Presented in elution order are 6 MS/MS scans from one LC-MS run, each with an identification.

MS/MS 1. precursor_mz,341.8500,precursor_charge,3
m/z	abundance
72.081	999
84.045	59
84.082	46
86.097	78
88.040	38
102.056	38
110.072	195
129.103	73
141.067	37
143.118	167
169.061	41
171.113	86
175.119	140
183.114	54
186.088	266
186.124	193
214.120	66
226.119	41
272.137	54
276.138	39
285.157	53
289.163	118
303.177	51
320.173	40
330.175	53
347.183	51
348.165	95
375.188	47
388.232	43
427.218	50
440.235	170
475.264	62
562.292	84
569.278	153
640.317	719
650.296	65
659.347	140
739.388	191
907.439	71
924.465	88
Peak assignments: [(72.08, "Imm-V"), (640.32, "y5+"), (186.09, "int. AN"), (110.07, "Imm-H"), (186.12, "int. NV-CO"), (739.39, "y6+"), (440.24, "y3+"), (143.12, "a2+"), (569.28, "y4+"), (175.12, "y1+"), (924.47, "y8+"), (171.11, "b2+"), (907.44, "y8-NH3+"), (214.12, "int. NV"), (84.05, "Imm-E-H2O"), (285.16, "b3+"), (303.18, "y2+"), (427.22, "y7++"), (276.14, "y4-H2O++"), (102.06, "Imm-E")]
Match: VANVAEHQR
Match probability: 0.99
PTMs: none
Elemental formula: C42H70N16O14
Share of listed intensity explained: 75%
Source protein: Epidermal growth factor receptor kinase substrate 8 (EPS8, Q12929)
Order not fixed by the main ion series: none

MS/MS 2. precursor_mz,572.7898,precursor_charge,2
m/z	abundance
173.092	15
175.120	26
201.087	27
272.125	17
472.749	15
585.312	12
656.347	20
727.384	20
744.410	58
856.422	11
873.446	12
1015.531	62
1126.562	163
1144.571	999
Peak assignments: [(1144.57, "p+"), (1015.53, "y10+"), (744.41, "y7+"), (201.09, "b2+"), (175.12, "y1+"), (727.38, "y7-NH3+"), (656.35, "y6-NH3+"), (272.13, "b3+"), (472.75, "y9++"), (173.09, "a2+"), (873.45, "y8+"), (585.31, "y5-NH3+"), (856.42, "y8-NH3+")]
Match: EAAEAAEARAR
Match probability: 0.99
PTMs: none
Elemental formula: C45H77N17O18
Share of listed intensity explained: 89%
Source protein: Calcipressin-1 (RCAN1, P53805)
Order not fixed by the main ion series: A5-A10

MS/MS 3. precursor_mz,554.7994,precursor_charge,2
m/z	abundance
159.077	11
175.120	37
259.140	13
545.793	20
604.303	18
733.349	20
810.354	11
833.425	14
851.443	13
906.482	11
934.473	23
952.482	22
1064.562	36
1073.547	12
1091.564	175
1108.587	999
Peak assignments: [(1108.59, "p+"), (175.12, "y1+"), (934.47, "b8+"), (952.48, "y8+"), (545.79, "p-H2O++"), (833.43, "b7+"), (851.44, "y7+"), (259.14, "y2-NH3+"), (906.48, "a8+")]
Match: RTNQFSVTR
Match probability: 0.90
PTMs: none
Elemental formula: C46H77N17O15
Share of listed intensity explained: 80%
Source protein: Endoplasmic reticulum-Golgi intermediate compartment protein 3 (ERGIC3, Q9Y282)
Order not fixed by the main ion series: N3-V7

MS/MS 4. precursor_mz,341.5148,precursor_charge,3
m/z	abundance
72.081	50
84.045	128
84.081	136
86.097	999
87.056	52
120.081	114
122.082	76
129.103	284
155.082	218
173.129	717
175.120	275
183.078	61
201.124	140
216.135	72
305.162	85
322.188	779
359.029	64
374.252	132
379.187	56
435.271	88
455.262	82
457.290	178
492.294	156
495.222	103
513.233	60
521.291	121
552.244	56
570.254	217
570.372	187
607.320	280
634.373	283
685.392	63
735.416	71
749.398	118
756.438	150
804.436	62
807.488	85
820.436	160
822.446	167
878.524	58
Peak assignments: [(86.10, "Imm-L/I"), (322.19, "y2+"), (607.32, "y5+"), (175.12, "y1+"), (570.25, "b6-H2O+"), (822.45, "y7+"), (492.29, "y4+"), (84.08, "Imm-K-NH3"), (84.05, "Imm-E-H2O"), (120.08, "Imm-F"), (435.27, "y3+"), (305.16, "y2-NH3+"), (216.14, "int. SK"), (735.42, "y6+"), (804.44, "y7-H2O+"), (183.08, "b2-H2O+"), (513.23, "b5-H2O+")]
Match: EASKDGLFR
Match probability: 0.99
PTMs: none
Elemental formula: C44H71N13O15
Share of listed intensity explained: 52%
Source protein: LIM domain-containing protein 1 (LIMD1, Q9UGP4)
Order not fixed by the main ion series: E1-A2

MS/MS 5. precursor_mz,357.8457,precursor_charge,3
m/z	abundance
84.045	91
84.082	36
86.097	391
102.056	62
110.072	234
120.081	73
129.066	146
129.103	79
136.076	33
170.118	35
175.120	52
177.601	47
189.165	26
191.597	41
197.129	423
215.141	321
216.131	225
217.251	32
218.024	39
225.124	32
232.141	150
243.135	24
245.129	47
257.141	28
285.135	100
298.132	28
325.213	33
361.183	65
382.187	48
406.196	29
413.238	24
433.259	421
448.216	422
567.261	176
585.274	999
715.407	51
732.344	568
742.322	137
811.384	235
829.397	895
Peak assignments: [(585.27, "y5+"), (829.40, "y7+"), (732.34, "y6+"), (448.22, "y4+"), (86.10, "Imm-L/I"), (215.14, "a2+"), (811.38, "y7-H2O+"), (110.07, "Imm-H"), (567.26, "y5-H2O+"), (232.14, "y2+"), (285.14, "int. FH"), (84.05, "Imm-E-H2O"), (120.08, "Imm-F"), (361.18, "y3+"), (102.06, "a1+"), (175.12, "y1+"), (382.19, "int. PFH"), (245.13, "int. PF"), (225.12, "b2-H2O+"), (406.20, "y7-H2O++"), (257.14, "int. FH-CO"), (243.14, "b2+")]
Match: EIPFHSEGR
Match probability: 0.99
PTMs: none
Elemental formula: C47H70N14O15
Share of listed intensity explained: 73%
Source protein: Protein C1orf43 (C1orf43, Q9BWL3)
Order not fixed by the main ion series: E1-I2

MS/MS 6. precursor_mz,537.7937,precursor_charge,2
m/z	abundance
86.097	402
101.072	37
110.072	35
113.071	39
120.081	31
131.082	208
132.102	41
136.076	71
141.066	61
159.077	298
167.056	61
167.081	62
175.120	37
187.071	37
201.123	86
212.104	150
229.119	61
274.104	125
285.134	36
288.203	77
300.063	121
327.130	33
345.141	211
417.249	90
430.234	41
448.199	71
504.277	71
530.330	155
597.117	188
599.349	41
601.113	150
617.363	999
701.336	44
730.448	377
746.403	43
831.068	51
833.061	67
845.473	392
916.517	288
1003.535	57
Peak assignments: [(617.36, "y5+"), (86.10, "Imm-L/I"), (845.47, "y7+"), (730.45, "y6+"), (159.08, "b2+"), (916.52, "y8+"), (345.14, "b4+"), (131.08, "a2+"), (530.33, "y4+"), (212.10, "b3-H2O+"), (274.10, "int. SAD"), (417.25, "y3+"), (201.12, "int. IS"), (288.20, "y2+"), (141.07, "b2-H2O+"), (229.12, "int. DI"), (1003.54, "y9+"), (599.35, "y5-H2O+"), (132.10, "y1+"), (187.07, "int. AD"), (327.13, "b4-H2O+")]
Match: ASADISLERL
Match probability: 0.99
PTMs: none
Elemental formula: C45H79N13O17
Share of listed intensity explained: 77%
Source protein: Gasdermin-E (GSDME, O60443)
Order not fixed by the main ion series: none

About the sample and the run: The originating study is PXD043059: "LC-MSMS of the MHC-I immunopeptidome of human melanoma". The sample originates from Homo sapiens. Sample details: extract: MHC class I immunoprecipitated peptides. Sample preparation did not include digestion with a protease. The peptides were measured on orbitrap.